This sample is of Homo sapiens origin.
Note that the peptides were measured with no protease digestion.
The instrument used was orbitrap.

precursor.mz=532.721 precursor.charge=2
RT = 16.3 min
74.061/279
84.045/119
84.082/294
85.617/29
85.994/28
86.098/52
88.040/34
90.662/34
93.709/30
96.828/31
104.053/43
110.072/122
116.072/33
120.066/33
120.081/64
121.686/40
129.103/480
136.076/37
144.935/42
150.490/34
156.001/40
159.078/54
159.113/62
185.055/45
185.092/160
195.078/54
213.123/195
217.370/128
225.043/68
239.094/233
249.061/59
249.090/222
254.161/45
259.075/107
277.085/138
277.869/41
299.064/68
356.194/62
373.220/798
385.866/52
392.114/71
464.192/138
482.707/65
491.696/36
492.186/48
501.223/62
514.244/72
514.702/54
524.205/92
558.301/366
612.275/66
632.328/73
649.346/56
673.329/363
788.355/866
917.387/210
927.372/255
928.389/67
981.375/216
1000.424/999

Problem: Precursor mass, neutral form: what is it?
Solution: Computed: 1063.427 Da. Method: (m/z − 1.00728) × 2.

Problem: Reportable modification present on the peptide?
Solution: Yes, the peptide carries oxidation on M1.

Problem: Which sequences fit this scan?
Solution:
1) M(ox)EDDGQPRT (prob. 0.99)

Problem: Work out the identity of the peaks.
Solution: imm T 74.06, imm E-H2O 84.05, imm D 88.04, imm M 104.05, y1 120.07, a2 249.09, int PR 254.16, b2-H2O 259.08, b2 277.09, y3-NH3 356.19, y3 373.22, b3 392.11, b8-H2O++ 464.19, prec-NH3++ 524.21, y5 558.30, y6 673.33, y7 788.36, y8 917.39, b8-H2O 927.37

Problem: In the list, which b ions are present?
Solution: b2 and b3.